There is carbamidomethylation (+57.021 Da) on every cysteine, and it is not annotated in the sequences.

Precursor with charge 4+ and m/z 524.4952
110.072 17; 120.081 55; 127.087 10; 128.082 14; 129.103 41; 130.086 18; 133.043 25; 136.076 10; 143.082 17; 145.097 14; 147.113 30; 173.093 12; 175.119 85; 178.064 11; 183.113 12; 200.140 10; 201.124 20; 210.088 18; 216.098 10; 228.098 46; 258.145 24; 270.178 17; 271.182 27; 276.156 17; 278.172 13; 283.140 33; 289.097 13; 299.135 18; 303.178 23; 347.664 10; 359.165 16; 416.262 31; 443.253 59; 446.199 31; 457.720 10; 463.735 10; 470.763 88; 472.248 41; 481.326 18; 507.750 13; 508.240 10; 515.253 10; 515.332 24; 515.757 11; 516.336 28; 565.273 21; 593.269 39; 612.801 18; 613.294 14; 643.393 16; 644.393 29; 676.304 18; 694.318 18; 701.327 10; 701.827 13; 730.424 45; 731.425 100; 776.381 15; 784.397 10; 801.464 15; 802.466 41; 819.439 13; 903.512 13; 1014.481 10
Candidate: SRN[+0.9840]SFTCQVTHEGNTVEK
Probability: 0.85
Calculated mass: 2093.9436 Da
Precursor error: +3.8 ppm
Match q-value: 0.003
Residues the ladder does not order: S1-N3, C7-V9, T10-H11, E12-V16
Fragment ions: 120.081 is imm F, 129.103 is y1-H2O, 593.269 is b5, 446.199 is b4, 147.113 is y1, 133.043 is imm C(cam), 258.145 is y2-H2O, 565.273 is a5, 676.304 is b6-H2O, 612.801 is y11-NH3++, 130.086 is y1-NH3, 694.318 is b6, 110.072 is imm H, 276.156 is y2, 359.165 is b3, 776.381 is y7, 507.750 is y9++, 701.827 is y12++ iso1, 701.327 is y12++, 1014.481 is y9, 347.664 is b6++

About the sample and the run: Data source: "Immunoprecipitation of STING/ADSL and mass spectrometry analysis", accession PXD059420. The sample under study is from Homo sapiens. Recorded for this sample: strain: BT-549; material: cells; genotype: Flag-STING expression; treatment: anti-Flag immunoprecipitation. The proteins underwent trypsin digestion. The fragmentation method was HCD, and the measurements were made on LTQ Orbitrap Elite.